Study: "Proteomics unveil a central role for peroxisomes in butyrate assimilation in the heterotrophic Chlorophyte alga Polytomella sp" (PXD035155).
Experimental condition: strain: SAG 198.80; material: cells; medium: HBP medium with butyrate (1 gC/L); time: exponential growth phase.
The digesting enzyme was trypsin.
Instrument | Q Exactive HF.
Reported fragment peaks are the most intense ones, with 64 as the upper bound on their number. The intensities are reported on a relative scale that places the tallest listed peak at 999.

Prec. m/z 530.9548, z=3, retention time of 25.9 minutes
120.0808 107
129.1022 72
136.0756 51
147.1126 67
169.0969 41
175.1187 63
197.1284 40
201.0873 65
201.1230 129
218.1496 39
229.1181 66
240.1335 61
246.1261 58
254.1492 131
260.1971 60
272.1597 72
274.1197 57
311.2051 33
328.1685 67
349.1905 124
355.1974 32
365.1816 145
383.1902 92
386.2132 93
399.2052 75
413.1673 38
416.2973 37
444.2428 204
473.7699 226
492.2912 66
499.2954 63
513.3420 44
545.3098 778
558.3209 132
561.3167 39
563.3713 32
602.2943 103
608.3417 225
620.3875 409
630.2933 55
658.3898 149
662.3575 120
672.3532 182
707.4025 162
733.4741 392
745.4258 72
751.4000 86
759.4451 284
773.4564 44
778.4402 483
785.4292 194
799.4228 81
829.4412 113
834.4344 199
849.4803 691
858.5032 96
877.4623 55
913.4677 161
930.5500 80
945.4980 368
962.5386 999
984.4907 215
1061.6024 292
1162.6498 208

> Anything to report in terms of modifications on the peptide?
No, there is none to report.

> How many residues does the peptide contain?
14 amino acid residues.

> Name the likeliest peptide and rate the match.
{"VEEATVNDLGFIRK": 0.99}

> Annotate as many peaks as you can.
120.0808 = F immonium; 129.1022 = y1-H2O; 147.1126 = y1; 201.1230 = a2; 229.1181 = b2; 254.1492 = internal ATV-H2O; 272.1597 = internal ATV; 416.2973 = y3; 563.3713 = y4; 608.3417 = y11-H2O(2+); 620.3875 = y5; 733.4741 = y6; 962.5386 = y8; 1061.6024 = y9; 1162.6498 = y10
Probably co-isolated: FGEYLANHYIPNR (3+, m/z 531.93): 175.1187 = y1; 386.2132 = y3; 499.2954 = y4; 662.3575 = y5; 799.4228 = y6; 913.4677 = y7